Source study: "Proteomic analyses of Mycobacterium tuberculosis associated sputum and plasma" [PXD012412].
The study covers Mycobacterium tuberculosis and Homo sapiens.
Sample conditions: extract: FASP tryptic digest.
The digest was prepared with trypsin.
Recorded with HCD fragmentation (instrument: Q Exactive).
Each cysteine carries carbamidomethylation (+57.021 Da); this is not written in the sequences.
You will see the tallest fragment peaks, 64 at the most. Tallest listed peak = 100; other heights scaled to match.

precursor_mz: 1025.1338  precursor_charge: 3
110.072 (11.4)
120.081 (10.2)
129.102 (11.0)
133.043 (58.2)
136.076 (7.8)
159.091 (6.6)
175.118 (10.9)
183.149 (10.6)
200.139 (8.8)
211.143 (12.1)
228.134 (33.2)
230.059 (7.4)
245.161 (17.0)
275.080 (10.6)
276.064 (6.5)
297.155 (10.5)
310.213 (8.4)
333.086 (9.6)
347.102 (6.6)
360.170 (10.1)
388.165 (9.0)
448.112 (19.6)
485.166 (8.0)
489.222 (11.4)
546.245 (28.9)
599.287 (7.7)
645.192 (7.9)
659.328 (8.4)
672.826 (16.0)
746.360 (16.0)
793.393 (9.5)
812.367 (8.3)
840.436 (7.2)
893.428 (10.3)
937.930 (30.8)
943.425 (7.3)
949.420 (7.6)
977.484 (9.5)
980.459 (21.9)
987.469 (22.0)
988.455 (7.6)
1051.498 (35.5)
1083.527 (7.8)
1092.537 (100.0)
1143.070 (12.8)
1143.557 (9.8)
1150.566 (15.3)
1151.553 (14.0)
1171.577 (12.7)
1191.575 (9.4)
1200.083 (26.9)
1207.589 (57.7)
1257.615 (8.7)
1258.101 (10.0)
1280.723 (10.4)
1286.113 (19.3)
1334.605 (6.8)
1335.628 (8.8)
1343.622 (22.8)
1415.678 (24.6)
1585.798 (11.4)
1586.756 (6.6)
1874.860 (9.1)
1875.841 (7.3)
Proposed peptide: GGICN[+0.9840]GDGGTPLVCEGLAHGVASFSLGPCGR [98%]
Molecular formula: C127H201N39O44S3 | Theoretical neutral mass: 3072.3852 Da | Precursor error: -1.8 ppm | Protein's organism: Homo sapiens | Precursor neutral mass: 3072.380 Da
Labelled peaks:
110.072 (11.4) "H immonium"
120.081 (10.2) "F immonium"
129.102 (11.0) "?"
133.043 (58.2) "C(cam) immonium"
136.076 (7.8) "?"
159.091 (6.6) "?"
175.118 (10.9) "y1"
183.149 (10.6) "internal-PL-CO"
200.139 (8.8) "a3"
211.143 (12.1) "internal-PL"
228.134 (33.2) "b3"
230.059 (7.4) "?"
245.161 (17.0) "?"
275.080 (10.6) "?"
276.064 (6.5) "internal-CN[+0.9840]"
297.155 (10.5) "?"
310.213 (8.4) "internal-PLV"
333.086 (9.6) "internal-CN[+0.9840]G"
347.102 (6.6) "internal-CEG"
360.170 (10.1) "a4"
388.165 (9.0) "b4"
448.112 (19.6) "internal-CN[+0.9840]GD"
485.166 (8.0) "?"
489.222 (11.4) "y4"
546.245 (28.9) "y5"
599.287 (7.7) "internal-PLVCE"
645.192 (7.9) "?"
659.328 (8.4) "y6"
672.826 (16.0) "y13 2+"
746.360 (16.0) "y7"
793.393 (9.5) "y16 2+"
812.367 (8.3) "?"
840.436 (7.2) "?"
893.428 (10.3) "y8"
937.930 (30.8) "y18 2+"
943.425 (7.3) "?"
949.420 (7.6) "y28 3+"
977.484 (9.5) "?"
980.459 (21.9) "y9"
987.469 (22.0) "y19 2+"
988.455 (7.6) "?"
1051.498 (35.5) "y10"
1083.527 (7.8) "y21-H2O 2+"
1092.537 (100.0) "y21 2+"
1143.070 (12.8) "y22 2+"
1143.557 (9.8) "?"
1150.566 (15.3) "y11"
1151.553 (14.0) "?"
1171.577 (12.7) "y23 2+"
1191.575 (9.4) "y24-NH3 2+"
1200.083 (26.9) "y24 2+"
1207.589 (57.7) "y12"
1257.615 (8.7) "?"
1258.101 (10.0) "?"
1280.723 (10.4) "?"
1286.113 (19.3) "y26 2+"
1334.605 (6.8) "y27-H2O 2+"
1335.628 (8.8) "?"
1343.622 (22.8) "y27 2+"
1415.678 (24.6) "y14"
1585.798 (11.4) "y16"
1586.756 (6.6) "?"
1874.860 (9.1) "y18"
1875.841 (7.3) "?"